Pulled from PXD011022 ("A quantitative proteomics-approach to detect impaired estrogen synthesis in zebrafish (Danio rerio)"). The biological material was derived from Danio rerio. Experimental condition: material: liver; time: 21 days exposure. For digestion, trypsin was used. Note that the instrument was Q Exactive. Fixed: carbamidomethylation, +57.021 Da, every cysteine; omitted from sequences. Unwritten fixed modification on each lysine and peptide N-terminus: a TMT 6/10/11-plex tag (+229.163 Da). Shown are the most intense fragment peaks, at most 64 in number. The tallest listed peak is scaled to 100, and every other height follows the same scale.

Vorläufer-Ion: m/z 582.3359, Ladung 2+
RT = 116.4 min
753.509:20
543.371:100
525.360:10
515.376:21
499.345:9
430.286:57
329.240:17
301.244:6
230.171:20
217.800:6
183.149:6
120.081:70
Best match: VTIPIFNM - strong
PTMs: only the fixed ones; Molecular formula: C52[13C]4H91N10[15N]O13S; Monoisotopic mass: 1162.6623 Da; Share of listed intensity explained: 94%; Bond coverage: 4 of 7; Protein: Apolipoprotein Bb, tandem duplicate 1 isoform X1 (apobb.1, A0A8M2B7H0); Observed mass: 1162.657 Da; Specificity: one end was not made by the enzyme; Stretches of unproven order: P4-I5, F6-M8
Marked peaks: 120.08 is immonium F, 230.17 is tag ion, 301.24 is a1, 329.24 is b1, 430.29 is b2, 515.38 is a3, 525.36 is b3-18, 543.37 is b3, 753.51 is b5